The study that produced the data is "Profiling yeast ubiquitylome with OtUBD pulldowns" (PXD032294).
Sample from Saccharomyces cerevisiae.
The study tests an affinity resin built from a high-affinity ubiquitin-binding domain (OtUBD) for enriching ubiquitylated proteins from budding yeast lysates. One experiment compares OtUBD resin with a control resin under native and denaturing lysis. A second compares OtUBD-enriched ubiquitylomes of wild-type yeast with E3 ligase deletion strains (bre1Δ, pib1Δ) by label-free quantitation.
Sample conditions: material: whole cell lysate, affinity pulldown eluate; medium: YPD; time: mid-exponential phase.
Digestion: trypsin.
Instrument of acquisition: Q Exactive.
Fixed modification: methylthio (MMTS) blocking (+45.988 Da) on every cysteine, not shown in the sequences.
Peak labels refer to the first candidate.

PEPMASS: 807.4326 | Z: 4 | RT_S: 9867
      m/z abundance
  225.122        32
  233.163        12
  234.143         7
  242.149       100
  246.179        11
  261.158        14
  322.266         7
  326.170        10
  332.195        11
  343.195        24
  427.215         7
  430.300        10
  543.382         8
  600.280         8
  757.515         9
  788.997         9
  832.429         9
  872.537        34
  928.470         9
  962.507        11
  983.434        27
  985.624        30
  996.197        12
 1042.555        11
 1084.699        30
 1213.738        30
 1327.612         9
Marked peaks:
246.179 → y2
430.300 → y4
543.382 → y5
757.515 → y7
872.537 → y8
985.624 → y9
1084.699 → y10
1213.738 → y11
1042.555 → y19^2
242.149 → b2
343.195 → b3
225.122 → b2-NH3
326.170 → b3-NH3
427.215 → internal TPID
Possible peptides: {"LQTPIDM(+15.99)SLKPNDAESEKEVIDTILALVK": 0.90}
Elemental formula: C141H240N34O49S
Calculated monoisotopic mass: 3225.7054 Da
Matched intensity: 71%
Bonds covered: 11 of 28
Neutral mass: 3225.701 Da